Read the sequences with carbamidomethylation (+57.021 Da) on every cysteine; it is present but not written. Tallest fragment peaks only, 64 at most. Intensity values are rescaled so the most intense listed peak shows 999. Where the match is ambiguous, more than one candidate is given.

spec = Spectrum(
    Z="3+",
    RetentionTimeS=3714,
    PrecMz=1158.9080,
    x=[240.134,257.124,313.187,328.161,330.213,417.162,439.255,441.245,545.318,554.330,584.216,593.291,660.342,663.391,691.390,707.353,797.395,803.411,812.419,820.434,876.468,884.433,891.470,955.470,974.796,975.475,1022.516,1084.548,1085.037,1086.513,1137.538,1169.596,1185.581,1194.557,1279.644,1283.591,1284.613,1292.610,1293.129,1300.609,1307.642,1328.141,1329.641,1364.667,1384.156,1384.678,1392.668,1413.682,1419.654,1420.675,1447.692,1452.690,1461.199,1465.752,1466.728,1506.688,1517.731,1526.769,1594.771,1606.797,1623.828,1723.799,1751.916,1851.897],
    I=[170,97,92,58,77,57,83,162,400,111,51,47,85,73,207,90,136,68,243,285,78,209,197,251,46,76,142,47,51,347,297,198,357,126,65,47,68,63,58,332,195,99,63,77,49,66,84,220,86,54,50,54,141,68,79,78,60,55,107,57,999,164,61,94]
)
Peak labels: 1623.828 y14, 545.318 y4, 1185.581 y10, 1086.513 y9, 1300.609 y11, 1137.538 b10, 820.434 b7, 955.470 y8, 812.419 y14^2, 1413.682 y12, 884.433 y7, 691.390 b6, 1169.596 y21^2, 891.470 b8, 1307.642 b12, 1723.799 b16, 441.245 b4, 1022.516 b9, 1461.199 y26^2, 797.395 y6, 1194.557 b11, 554.330 b5, 1328.141 y24^2, 257.124 QQ internal, 1851.897 b17, 313.187 b3, 707.353 y12^2, 660.342 y5, 1392.668 y25^2, 439.255 PIID internal, 876.468 y15^2, 1364.667 b13, 663.391 a6, 803.411 b7-17, 1279.644 a12, 1751.916 y15, 1517.731 y27^2, 328.161 AQQ internal, 1606.797 y14-17, 417.162 GTEE internal, 1526.769 y13, 1452.690 y26-17^2, 1447.692 b14-18, 1384.156 y25-17^2, 1084.548 y19^2, 593.291 y10^2, 1283.591 y11-17
Putative IDs:
* LAQQLHEAMDGLGTEEKPIIDVMASHDNKQR (firm, 99%)
Calculated mass: 3473.7031 Da; Precursor mass error: -0.3 ppm; Share of listed intensity explained: 86%; Stretches of unproven order: L1-Q3, T14-E16, N28-R31

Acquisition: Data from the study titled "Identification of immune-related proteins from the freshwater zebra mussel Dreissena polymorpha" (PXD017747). Sample from Dreissena polymorpha. The peptides result from digestion with trypsin. Recorded on Q Exactive HF.